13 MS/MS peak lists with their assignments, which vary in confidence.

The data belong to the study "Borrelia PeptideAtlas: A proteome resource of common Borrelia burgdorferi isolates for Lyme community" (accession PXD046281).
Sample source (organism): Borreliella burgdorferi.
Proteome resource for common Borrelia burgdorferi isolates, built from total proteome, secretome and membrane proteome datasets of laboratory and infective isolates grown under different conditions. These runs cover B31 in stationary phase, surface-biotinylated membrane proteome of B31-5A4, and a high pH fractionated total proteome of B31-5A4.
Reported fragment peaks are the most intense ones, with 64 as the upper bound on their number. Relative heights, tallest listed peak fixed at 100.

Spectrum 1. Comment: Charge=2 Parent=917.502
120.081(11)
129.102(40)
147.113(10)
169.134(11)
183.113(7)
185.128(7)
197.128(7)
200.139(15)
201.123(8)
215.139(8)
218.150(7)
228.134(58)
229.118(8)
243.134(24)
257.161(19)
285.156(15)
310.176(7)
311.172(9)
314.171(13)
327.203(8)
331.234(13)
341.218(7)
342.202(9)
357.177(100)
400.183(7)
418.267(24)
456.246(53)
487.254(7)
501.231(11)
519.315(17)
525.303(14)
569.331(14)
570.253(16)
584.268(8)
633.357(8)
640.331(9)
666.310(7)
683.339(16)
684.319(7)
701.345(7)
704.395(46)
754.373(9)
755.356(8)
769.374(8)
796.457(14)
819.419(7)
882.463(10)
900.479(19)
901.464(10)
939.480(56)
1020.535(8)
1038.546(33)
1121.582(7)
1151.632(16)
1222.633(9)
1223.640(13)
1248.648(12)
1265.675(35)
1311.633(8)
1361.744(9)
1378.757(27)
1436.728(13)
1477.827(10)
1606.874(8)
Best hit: (+42.01)-AIEVLNLVGLEDSKYK as its M+1 isotope
Certainty: 99%
Explained intensity: 37%; Order not shown by the fragments: A1-I2, S13-K14
Peak assignments:
y8 939.480
internal EVLN 456.246
y1-H2O 129.102
y11 1265.675
y9 1038.546
y12 1378.757
y10 1151.632
y4 525.303
y11-NH3 1248.648
y1 147.113
y7 882.463
y13 1477.827
y12-NH3 1361.744
y5 640.331
internal IEV 342.202
y6 769.374
internal VLN 327.203
y9-H2O 1020.535
y14 1606.874
y2 310.176
internal LNL 341.218

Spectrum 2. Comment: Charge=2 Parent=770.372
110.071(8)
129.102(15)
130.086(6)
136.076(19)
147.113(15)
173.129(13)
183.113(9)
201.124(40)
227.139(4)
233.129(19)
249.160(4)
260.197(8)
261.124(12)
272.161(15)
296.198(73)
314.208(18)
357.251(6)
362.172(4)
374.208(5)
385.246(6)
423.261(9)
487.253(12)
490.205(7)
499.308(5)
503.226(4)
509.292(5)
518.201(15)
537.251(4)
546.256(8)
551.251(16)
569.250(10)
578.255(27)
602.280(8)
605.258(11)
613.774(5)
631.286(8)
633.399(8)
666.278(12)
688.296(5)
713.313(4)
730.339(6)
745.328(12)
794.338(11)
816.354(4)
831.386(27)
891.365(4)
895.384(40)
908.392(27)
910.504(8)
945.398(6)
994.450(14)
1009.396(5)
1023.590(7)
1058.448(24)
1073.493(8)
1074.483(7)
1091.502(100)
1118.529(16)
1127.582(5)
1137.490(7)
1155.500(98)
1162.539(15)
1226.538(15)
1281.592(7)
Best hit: unassigned

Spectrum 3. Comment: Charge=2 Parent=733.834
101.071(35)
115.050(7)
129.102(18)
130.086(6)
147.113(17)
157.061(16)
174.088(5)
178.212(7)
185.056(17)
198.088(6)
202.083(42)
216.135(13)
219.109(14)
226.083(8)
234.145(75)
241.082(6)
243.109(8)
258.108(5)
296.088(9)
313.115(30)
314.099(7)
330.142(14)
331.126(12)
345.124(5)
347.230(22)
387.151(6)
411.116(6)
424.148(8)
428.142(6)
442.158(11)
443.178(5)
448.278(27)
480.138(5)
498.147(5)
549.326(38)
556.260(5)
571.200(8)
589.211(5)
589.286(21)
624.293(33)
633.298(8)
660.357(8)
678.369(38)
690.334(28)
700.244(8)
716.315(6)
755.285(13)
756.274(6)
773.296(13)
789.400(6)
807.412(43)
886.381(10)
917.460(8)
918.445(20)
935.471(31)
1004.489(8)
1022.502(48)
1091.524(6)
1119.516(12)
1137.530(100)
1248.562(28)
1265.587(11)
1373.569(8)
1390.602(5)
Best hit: SNQN(+0.98)SQEETTISK
Certainty: 95%
Explained intensity: 75%; Order not shown by the fragments: S1-N2
Peak assignments:
y10 1137.530
y2 234.145
y9 1022.502
y7 807.412
b2 202.083
y6 678.369
y5 549.326
immonium Q 101.071
y11-H2O++ 624.293
y8 935.471
b3-NH3 313.115
y11-NH3 1248.562
y4 448.278
y3 347.230
y8-NH3 918.445
y1-H2O 129.102
y1 147.113
b2-NH3 185.056
b3 330.142
y2-H2O 216.135
y10-H2O 1119.516
internal QN(+0.98)S 331.126
y11 1265.587
internal NQ 243.109
y9-H2O 1004.489
y8-H2O 917.460
y11++ 633.298
y6-H2O 660.357
y7-H2O 789.400
internal QEE 387.151
y1-NH3 130.086
b4-NH3 428.142
a2 174.088
internal QE 258.108

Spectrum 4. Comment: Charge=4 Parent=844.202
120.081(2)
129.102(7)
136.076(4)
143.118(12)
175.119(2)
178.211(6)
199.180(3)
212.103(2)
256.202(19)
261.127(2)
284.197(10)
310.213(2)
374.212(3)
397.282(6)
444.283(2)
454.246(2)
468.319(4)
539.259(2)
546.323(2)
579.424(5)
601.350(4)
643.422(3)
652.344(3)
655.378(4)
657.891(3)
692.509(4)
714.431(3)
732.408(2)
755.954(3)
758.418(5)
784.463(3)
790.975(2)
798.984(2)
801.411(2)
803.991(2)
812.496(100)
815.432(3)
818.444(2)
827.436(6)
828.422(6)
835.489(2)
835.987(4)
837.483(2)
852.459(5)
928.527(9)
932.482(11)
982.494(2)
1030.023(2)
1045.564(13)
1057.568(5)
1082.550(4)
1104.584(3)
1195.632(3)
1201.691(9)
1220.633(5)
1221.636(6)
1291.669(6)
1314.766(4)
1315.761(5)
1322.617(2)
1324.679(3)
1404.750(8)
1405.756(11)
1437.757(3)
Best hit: not identified

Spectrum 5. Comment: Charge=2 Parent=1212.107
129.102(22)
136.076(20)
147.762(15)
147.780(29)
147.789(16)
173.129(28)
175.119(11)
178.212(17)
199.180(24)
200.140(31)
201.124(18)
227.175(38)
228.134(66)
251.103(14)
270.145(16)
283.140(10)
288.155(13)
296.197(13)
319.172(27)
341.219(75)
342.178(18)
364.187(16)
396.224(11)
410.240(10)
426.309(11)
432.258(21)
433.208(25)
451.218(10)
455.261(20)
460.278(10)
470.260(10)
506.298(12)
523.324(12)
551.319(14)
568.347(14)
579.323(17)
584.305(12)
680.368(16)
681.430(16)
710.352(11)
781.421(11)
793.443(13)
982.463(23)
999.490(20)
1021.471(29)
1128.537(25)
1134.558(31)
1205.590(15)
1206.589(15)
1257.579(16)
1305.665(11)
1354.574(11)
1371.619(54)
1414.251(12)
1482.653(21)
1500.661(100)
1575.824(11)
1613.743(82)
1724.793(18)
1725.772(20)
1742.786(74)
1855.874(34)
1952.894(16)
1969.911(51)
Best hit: unknown

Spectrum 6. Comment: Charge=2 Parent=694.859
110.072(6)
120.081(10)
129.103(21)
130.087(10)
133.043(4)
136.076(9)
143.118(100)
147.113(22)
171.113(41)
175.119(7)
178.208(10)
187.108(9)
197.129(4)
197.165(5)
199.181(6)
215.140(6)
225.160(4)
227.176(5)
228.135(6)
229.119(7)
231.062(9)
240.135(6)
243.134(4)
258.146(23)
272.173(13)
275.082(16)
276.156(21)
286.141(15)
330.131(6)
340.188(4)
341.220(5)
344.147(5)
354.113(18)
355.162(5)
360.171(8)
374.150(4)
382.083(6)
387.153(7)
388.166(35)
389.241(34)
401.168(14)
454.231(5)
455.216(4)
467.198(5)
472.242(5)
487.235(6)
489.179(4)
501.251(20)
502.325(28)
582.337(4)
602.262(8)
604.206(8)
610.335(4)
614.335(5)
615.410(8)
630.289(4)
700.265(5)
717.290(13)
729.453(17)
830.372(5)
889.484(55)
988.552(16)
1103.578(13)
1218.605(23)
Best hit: GLDDVC(+57.02)NIIIEK
Certainty: 99%
Explained intensity: 75%; Order not shown by the fragments: G1-L2
Peak assignments:
a2 143.118
y7 889.484
b2 171.113
internal C(+57.02)NI 388.166
y3 389.241
y4 502.325
y10 1218.605
a3 258.146
y1 147.113
y1-H2O 129.103
y2 276.156
internal C(+57.02)NII 501.251
y6 729.453
internal C(+57.02)N 275.082
y8 988.552
b3 286.141
b4 401.168
y9 1103.578
y1-NH3 130.087
internal DD 231.062
y5 615.410
internal LD 229.119
internal NI 228.135
internal IE-CO 215.140
internal VC(+57.02)NI 487.235
internal DDV 330.131
internal II-CO 199.181
internal NII 341.220
internal LDD 344.147
internal II 227.176
internal DVC(+57.02)N 489.179
internal VC(+57.02)N 374.150
immonium C(cam) 133.043
internal IE 243.134

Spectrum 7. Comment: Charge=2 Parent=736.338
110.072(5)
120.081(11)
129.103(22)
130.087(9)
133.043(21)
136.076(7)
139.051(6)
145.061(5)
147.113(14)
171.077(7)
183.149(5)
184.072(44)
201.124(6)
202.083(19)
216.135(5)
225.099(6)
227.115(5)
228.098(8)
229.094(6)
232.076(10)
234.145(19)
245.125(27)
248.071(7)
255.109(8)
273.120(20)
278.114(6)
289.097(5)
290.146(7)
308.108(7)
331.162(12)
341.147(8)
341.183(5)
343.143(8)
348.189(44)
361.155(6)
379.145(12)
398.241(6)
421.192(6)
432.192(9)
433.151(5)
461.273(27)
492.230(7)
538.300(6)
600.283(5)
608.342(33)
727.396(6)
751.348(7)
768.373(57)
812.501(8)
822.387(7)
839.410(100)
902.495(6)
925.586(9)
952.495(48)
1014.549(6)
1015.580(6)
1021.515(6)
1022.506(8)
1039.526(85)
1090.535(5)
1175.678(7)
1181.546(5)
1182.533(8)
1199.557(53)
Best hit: GSGAC(+57.02)SLAC(+57.02)FLNSK
Certainty: 99%
Explained intensity: 85%; Order not shown by the fragments: G1-S2
Peak assignments:
y7 839.410
y9 1039.526
y6 768.373
y10 1199.557
y8 952.495
y3 348.189
b3-H2O 184.072
y5 608.342
a4 245.125
y4 461.273
y1-H2O 129.103
immonium C(cam) 133.043
b4 273.120
b3 202.083
y2 234.145
y1 147.113
internal AC(+57.02)F 379.145
y3-NH3 331.162
immonium F 120.081
internal AC(+57.02) 232.076
internal AC(+57.02)SL 432.192
y1-NH3 130.087
internal C(+57.02)SL-H2O 343.143
y9-NH3 1022.506
y10-NH3 1182.533
b4-H2O 255.109
internal C(+57.02)F 308.108
y6-NH3 751.348
y7-NH3 822.387
internal C(+57.02)S 248.071
internal LAC(+57.02)F 492.230
internal C(+57.02)SL 361.155
internal C(+57.02)FL 421.192
internal SL 201.124
y9-H2O 1021.515
y10++ 600.283
internal GAC(+57.02) 289.097
b2 145.061
y2-H2O 216.135
y10-H2O 1181.546
b5 433.151

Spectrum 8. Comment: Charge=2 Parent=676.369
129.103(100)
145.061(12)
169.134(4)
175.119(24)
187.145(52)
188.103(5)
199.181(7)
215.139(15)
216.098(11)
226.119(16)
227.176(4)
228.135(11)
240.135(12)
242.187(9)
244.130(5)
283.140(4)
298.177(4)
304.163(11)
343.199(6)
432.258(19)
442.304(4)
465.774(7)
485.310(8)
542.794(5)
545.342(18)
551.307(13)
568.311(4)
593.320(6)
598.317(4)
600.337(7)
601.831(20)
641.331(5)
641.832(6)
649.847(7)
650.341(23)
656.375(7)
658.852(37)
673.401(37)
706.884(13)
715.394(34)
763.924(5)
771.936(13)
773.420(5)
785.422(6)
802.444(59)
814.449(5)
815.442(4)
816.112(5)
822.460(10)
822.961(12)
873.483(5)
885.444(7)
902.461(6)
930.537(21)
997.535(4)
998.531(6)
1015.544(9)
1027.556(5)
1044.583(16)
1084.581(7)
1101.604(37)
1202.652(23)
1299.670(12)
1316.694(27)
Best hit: unassigned

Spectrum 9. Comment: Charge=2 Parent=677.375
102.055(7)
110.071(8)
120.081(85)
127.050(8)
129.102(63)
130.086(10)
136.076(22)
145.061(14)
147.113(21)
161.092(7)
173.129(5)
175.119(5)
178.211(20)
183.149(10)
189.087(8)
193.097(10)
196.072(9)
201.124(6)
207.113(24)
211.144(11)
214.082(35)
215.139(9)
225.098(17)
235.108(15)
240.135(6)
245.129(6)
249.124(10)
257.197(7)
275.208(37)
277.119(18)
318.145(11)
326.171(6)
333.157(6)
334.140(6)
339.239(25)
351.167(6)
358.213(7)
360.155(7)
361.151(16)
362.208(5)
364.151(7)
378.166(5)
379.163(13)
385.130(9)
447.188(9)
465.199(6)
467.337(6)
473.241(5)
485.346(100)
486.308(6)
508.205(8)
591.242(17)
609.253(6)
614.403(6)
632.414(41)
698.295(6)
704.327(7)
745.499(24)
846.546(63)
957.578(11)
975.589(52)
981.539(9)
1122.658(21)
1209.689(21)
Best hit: (+42.01)-TSFETLFPIKK as its M+1 isotope
Certainty: 90%
Explained intensity: 69%; Order not shown by the fragments: P8-I9
Peak assignments:
y4 485.346
immonium F 120.081
y1-H2O 129.102
y7 846.546
y8 975.589
y5 632.414
y2 275.208
internal PIK 339.239
y6 745.499
internal SF-CO 207.113
y10 1209.689
y9 1122.658
y1 147.113
internal FE 277.119
internal SF 235.108
internal PI 211.144
y8-H2O 957.578
y1-NH3 130.086
internal PI-CO 183.149
internal FE-CO 249.124
internal TL 215.139
internal SFE 364.151
internal LFP 358.213
y2-H2O 257.197
b3-H2O 360.155
immonium E 102.055
internal SFET 465.199
internal FPIK 486.308
internal FP 245.129
y4-H2O 467.337
internal TLF 362.208
b3 378.166

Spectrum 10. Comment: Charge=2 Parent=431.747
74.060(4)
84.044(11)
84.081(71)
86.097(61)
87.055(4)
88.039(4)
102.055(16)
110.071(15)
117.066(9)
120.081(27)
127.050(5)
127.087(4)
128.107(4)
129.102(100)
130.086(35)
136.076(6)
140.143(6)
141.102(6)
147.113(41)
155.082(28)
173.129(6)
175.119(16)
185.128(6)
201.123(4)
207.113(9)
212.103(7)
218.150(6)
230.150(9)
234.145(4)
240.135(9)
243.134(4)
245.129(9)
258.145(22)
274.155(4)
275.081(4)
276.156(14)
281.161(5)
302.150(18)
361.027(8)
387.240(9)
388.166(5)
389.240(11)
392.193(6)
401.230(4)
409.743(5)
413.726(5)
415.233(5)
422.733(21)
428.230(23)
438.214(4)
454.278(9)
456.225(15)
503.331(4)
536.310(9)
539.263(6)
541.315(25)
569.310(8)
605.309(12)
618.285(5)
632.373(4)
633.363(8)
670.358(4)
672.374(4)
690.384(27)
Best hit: no peptide assigned

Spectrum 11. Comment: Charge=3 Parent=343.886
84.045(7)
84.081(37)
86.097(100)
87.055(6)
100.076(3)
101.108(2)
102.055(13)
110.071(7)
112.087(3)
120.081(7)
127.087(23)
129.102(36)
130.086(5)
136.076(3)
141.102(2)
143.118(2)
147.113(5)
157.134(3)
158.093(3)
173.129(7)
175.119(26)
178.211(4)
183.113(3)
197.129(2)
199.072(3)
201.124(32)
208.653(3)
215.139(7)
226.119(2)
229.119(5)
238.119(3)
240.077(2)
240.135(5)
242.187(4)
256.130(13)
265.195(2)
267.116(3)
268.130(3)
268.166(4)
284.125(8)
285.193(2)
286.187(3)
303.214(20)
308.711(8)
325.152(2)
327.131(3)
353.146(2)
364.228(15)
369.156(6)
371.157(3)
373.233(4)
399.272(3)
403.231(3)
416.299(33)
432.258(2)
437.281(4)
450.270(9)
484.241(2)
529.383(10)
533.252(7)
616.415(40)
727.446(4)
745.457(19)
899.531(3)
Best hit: (+42.01)-LKESIIKR as its M+1 isotope
Certainty: 90%
Explained intensity: 66%; Order not shown by the fragments: none
Peak assignments:
immonium L/I 86.097
y5 616.415
immonium K-NH3 84.081
y3 416.299
internal SI 201.124
y1 175.119
y2 303.214
y6 745.457
y6-H2O++ 364.228
immonium E 102.055
y4 529.383
y5++ 308.711
immonium E-H2O 84.045
internal SI-CO 173.129
y7++ 437.281
y6++ 373.233
internal IK 242.187
y6-H2O 727.446
y2-NH3 286.187
immonium R-NH3 112.087
internal SI-H2O 183.113
y3-NH3 399.272
y1-NH3 158.093
y3++ 208.653
y4++ 265.195
immonium K 101.108

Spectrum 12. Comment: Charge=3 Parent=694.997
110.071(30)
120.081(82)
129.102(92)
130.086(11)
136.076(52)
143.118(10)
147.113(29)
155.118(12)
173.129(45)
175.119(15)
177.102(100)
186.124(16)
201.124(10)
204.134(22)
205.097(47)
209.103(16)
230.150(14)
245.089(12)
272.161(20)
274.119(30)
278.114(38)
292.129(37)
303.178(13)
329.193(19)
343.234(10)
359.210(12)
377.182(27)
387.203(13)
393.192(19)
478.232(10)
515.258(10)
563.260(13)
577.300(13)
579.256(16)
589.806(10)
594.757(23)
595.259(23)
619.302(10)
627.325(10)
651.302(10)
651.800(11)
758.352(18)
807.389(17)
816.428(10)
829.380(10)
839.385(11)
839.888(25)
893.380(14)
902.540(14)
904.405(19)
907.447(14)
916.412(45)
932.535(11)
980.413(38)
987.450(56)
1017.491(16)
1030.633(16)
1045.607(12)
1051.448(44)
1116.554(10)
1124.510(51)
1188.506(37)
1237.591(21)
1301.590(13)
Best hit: GFSIYNVIHASANEADAM(+15.99)R as its M+1 isotope
Certainty: 95%
Explained intensity: 71%; Order not shown by the fragments: G1-F2, Y5-V7, A12-E14, A15-D16, A17-M18
Peak assignments:
a2 177.102
immonium F 120.081
y10-CH4SO 987.450
immonium Y 136.076
y11-CH4SO 1124.510
b2 205.097
y9-CH4SO 916.412
internal SI-CO 173.129
y10 1051.448
internal YN 278.114
y9 980.413
b3 292.129
y11 1188.506
immonium H 110.071
b3-H2O 274.119
internal YNV 377.182
y15++ 13C 839.888
y11++ 13C 595.259
y11++ 594.757
y12-CH4SO 1237.591
y3 393.192
y3-CH4SO 329.193
y7-CH4SO 758.352
y15-CH4SO++ 807.389
y5 579.256
internal HA 209.103
y1 175.119
y8 893.380
y12 1301.590
b4-H2O 387.203
y15++ 839.385
y12++ 13C 651.800
internal SI 201.124
y12++ 651.302
y8-CH4SO 829.380
internal SIYN 478.232
y12-CH4SO++ 619.302
y5-CH4SO 515.258

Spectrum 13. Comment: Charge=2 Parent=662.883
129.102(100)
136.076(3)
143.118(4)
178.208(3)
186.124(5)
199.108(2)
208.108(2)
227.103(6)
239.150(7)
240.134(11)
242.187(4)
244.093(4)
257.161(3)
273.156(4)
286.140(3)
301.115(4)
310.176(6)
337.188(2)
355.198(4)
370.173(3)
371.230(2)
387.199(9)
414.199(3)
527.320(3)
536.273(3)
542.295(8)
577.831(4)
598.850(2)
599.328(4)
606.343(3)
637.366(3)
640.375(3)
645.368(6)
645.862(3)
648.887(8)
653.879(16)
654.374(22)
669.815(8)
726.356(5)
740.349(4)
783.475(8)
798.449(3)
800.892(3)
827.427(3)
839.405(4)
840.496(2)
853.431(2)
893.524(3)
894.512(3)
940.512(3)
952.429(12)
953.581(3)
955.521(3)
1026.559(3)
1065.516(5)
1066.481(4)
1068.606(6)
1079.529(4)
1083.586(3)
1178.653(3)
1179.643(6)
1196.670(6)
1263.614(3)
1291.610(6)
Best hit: KLELRN(+0.98)LFYK
Certainty: 99%
Explained intensity: 44%; Order not shown by the fragments: L4-F8
Peak assignments:
y1-H2O 129.102
prec-NH3++ 654.374
prec-H2O++ 653.879
y8++ 542.295
y9 1196.670
y2 310.176
y9-NH3 1179.643
b2 242.187
immonium Y 136.076
b9 1178.653
y8 1083.586
b3 371.230